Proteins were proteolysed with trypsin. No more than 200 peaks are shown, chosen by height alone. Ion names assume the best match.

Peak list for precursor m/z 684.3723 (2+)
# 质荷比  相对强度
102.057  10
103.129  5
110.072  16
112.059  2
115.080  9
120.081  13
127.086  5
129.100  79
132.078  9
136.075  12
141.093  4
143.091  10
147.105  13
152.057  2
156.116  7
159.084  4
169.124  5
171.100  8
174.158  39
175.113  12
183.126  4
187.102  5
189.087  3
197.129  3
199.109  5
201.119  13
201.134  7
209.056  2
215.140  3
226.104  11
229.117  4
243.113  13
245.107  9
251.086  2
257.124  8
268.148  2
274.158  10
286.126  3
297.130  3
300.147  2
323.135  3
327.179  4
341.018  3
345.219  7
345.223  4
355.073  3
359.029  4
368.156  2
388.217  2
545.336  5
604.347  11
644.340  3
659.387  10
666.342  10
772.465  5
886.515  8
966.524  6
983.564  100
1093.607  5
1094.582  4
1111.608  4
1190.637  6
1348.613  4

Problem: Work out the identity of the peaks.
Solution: 345.223 -> y3, 545.336 -> y5, 659.387 -> y6, 772.465 -> y7, 886.515 -> y8, 983.564 -> y9, 1111.608 -> y10, 257.124 -> b3, 966.524 -> y9-NH3, 1093.607 -> y10-H2O, 1094.582 -> y10-NH3, 368.156 -> b4-NH3

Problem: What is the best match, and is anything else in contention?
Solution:
1) AANQPNLNSIAVR (firm, 99%)

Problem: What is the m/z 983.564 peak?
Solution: The ion y9 accounts for m/z 983.564: the last 9 residues (PNLNSIAVR), charge 1+.